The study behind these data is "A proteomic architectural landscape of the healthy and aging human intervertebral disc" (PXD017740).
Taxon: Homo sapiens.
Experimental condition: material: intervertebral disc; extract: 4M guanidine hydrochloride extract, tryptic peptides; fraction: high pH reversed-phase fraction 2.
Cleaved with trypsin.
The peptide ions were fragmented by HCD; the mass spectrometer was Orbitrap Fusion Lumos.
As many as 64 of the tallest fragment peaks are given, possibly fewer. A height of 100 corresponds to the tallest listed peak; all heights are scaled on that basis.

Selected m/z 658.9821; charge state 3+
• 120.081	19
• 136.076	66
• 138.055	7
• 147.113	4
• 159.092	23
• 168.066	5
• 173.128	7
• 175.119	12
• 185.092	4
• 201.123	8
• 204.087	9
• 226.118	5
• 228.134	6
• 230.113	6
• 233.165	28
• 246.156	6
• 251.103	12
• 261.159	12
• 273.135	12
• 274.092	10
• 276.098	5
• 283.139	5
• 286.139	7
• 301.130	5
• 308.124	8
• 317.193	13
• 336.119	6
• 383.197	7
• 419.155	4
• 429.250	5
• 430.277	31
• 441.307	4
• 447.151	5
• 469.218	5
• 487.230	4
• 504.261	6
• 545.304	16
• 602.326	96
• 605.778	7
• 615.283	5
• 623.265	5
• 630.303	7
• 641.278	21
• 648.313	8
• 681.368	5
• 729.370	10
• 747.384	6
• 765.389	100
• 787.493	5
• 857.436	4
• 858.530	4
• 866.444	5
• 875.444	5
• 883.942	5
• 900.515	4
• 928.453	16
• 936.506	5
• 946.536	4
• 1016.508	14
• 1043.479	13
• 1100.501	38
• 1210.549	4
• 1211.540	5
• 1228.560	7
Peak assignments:
ion	m/z
immonium F	120.081
immonium Y	136.076
immonium W	159.092
y1	175.119
int. VQ	228.134
a2	233.165
y2	246.156
b2	261.159
int. GDL	286.139
int. WGG	301.130
y3	317.193
int. GDY	336.119
y7++	383.197
y4	430.277
b4	504.261
y5	545.304
y6	602.326
y11-H2O++	605.778
b6-H2O	630.303
b6	648.313
b7-H2O	729.370
b7	747.384
y7	765.389
b8-H2O	857.436
b8	875.444
y8	928.453
y9	1043.479
y10	1100.501
b11	1210.549
y11-NH3	1211.540
y11	1228.560
Ranking:
1. LFWGGSVQGDYYGDLAAR, probability 0.99
Modifications: none
Theoretical neutral mass: 1973.9272 Da
Precursor error: -1.4 ppm
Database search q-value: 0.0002
Source protein: Melanoma-derived growth regulatory protein (MIA, Q16674)
Protein's organism: Homo sapiens
Neutral mass: 1973.924 Da